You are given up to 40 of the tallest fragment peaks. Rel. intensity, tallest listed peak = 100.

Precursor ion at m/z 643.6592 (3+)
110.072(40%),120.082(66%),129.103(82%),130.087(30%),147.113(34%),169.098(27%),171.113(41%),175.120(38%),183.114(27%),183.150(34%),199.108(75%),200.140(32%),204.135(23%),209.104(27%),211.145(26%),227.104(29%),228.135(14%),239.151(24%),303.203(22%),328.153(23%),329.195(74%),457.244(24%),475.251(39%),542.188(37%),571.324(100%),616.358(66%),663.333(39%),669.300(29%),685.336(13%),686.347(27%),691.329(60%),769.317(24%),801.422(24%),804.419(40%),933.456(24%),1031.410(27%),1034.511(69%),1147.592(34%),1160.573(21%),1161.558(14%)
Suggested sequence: LPTFDAHLTELTDEQAK 0.99
Calculated monoisotopic mass: 1927.9527 Da
Matched intensity: 44%
Backbone bonds with an ion: 8 of 16
Source protein: Adenosylhomocysteinase 3 (AHCYL2, Q96HN2)
Protein positions: 578-594
Species: Homo sapiens
Neutral mass: 1927.956 Da
Order not fixed by the main ion series: L1-P2, T3-H7, T12-D13, E14-A16
Peak identities: immonium H (110.072), immonium F (120.082), y1-H2O (129.103), y1-NH3 (130.087), y1 (147.113), a2 (183.150), y2-H2O (200.140), b2 (211.145), y4-H2O (457.244), y4 (475.251), PTFDAH internal (669.300), y6 (691.329), y7 (804.419), y8 (933.456), y9 (1034.511), y10 (1147.592)

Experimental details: The sample originates from Homo sapiens. Tandem mass spectra were obtained by HCD.